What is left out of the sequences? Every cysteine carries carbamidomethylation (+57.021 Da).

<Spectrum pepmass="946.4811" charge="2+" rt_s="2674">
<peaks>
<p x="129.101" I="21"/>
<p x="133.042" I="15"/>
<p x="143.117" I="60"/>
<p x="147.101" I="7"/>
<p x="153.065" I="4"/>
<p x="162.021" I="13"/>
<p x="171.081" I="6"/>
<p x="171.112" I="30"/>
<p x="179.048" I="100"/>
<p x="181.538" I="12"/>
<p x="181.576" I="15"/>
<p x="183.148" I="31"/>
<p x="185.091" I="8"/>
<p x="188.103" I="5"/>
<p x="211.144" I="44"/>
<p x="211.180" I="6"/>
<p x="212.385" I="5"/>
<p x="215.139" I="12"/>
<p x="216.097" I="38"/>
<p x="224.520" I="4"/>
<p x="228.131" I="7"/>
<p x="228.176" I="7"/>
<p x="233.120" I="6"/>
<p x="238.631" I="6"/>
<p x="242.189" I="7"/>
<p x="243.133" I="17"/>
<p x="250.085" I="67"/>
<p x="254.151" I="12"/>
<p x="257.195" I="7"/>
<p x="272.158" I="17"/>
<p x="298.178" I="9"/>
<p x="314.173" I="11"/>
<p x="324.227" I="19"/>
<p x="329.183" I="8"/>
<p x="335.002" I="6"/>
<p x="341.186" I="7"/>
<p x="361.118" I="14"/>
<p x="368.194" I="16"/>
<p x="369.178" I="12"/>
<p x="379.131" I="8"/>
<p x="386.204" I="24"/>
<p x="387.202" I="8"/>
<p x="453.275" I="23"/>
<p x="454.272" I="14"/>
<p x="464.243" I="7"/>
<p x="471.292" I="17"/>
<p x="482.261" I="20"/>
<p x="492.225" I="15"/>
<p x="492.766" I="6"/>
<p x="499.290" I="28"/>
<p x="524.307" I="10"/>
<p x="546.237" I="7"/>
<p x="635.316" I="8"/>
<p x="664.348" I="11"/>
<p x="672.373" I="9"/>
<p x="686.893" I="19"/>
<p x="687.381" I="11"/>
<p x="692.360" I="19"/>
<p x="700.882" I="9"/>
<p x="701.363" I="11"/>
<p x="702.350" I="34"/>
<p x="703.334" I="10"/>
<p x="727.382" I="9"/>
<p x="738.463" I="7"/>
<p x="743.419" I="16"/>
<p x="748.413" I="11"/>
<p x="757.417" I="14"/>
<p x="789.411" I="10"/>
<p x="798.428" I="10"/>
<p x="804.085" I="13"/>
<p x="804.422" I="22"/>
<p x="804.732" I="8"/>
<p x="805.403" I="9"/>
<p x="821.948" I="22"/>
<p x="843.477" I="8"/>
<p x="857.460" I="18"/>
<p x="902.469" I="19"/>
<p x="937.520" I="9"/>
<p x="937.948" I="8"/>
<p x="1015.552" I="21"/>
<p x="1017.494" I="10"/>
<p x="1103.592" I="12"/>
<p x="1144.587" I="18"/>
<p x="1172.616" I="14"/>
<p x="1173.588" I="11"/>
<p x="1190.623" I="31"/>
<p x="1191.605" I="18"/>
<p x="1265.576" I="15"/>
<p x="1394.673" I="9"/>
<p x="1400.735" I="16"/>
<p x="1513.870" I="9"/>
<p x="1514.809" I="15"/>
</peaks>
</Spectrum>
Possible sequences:
1. GITNLKKCSTSPLLEAC 99%
PTMs: only the fixed ones
Mass error: -3.5 ppm
Share of listed intensity explained: 63%
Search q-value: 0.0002
Protein: Lactotransferrin (LTF, P02788)
Location: 689-705
Order taken from the database: G1-I2, K7-T10, P12-L13
Ion assignments:
ion	m/z
imm. C(cam)	133.042
a2	143.117
b2	171.112
y1	179.048
PL-CO internal	183.148
SP internal	185.091
TN-CO internal	188.103
PL internal	211.144
IT internal	215.139
TN internal	216.097
LE internal	243.133
y2	250.085
b3-H2O	254.151
KK internal	257.195
b3	272.158
SPL internal	298.178
LEA internal	314.173
PLL internal	324.227
ITN internal	329.183
y3-H2O	361.118
b4-H2O	368.194
b4-NH3	369.178
y3	379.131
b4	386.204
a5	471.292
b5-NH3	482.261
b9-H2O++	492.766
b5	499.290
PLLEA internal	524.307
b13-NH3++	692.360
b13++	700.882
y6	702.350
b7-NH3	738.463
b14-H2O++	748.413
b14++	757.417
b15++	821.948
b16++	857.460
b10	1103.592
b11-H2O	1172.616
b11-NH3	1173.588
b11	1190.623
y11	1265.576
b13	1400.735
b14	1513.870

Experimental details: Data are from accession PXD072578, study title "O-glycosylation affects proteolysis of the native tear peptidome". The sample was sourced from Homo sapiens. Sample details: material: tear fluid; extract: endogenous peptides (10 kDa filtrate). Which protease was used? None; the peptides were measured undigested. Precursors were fragmented using HCD; instrument: Orbitrap Eclipse.